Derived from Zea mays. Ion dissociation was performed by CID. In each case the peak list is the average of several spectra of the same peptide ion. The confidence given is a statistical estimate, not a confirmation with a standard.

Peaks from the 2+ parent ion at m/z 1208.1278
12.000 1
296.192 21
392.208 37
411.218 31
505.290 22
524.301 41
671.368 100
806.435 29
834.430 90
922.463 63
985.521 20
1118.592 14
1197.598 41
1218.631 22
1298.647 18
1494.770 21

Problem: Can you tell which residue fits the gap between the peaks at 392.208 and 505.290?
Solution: Gap: 113.082 | Match: leucine or isoleucine (L/I) | Residue mass: 113.084

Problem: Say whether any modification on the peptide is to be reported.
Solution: No, none to report.

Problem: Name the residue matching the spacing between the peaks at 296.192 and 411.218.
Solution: Spacing 115.026 -> aspartate (D), residue mass 115.027.

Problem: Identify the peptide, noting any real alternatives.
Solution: {"PVVDLFYSPVTPDGYFLISASK": "99%"}

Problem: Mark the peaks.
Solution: 296.192: b3; 392.208: y4; 411.218: b4; 505.290: y5; 524.301: b5; 671.368: b6; 806.435: a7; 834.430: b7; 985.521: y9; 1197.598: y11; 1218.631: b11; 1298.647: y12; 1494.770: y14

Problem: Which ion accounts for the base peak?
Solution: The signal at m/z 671.368 corresponds to b6, namely the first 6 residues (PVVDLF), charge 1+.